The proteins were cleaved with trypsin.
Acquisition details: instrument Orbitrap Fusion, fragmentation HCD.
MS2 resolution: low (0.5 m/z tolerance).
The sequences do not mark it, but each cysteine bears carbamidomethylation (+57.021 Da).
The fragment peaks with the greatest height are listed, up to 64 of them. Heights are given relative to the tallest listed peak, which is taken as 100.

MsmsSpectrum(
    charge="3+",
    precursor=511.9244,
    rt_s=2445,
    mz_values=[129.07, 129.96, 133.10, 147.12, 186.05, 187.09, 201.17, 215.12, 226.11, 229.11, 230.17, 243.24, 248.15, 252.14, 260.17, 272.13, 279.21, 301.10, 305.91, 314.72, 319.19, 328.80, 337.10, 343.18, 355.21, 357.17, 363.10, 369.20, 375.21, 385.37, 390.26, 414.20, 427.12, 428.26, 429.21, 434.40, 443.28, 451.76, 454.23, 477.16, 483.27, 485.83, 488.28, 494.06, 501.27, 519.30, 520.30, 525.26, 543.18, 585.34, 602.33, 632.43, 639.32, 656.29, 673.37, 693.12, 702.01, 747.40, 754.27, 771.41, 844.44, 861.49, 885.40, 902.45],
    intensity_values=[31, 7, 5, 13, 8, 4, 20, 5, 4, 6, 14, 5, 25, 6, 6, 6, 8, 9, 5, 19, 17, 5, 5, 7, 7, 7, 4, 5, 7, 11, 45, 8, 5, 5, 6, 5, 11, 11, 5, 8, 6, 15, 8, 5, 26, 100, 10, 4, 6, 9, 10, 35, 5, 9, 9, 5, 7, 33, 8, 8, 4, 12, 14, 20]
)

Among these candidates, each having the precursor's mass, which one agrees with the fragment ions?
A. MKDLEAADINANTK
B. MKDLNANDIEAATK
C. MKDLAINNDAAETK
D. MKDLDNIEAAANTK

MKDLNANDIEAATK, choice B. Matched ions (b and y): 7 for A, 17 for B, 8 for C and 6 for D.

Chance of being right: 99%
Assigned peaks: y(5) 519.30, y(4) 390.26, y(6) 632.43, y(7) 747.40, y(1)-H2O 129.07, y(5)-H2O 501.27, y(2) 248.15, b(8) 902.45, y(3) 319.19, b(8)-NH3 885.40, y(2)-H2O 230.17, y(1) 147.12, y(8) 861.49, b(8)++ 451.76, b(7)-H2O++ 385.37, y(5) isotope 520.30, b(5) 602.33, b(5)-NH3 585.34, b(6)-NH3 656.29, b(6) 673.37, b(4) 488.28, b(3)-H2O 357.17, b(3) 375.21, y(13)++ 702.01, b(2) 260.17, b(2)-NH3 243.24, y(8)-NH3 844.44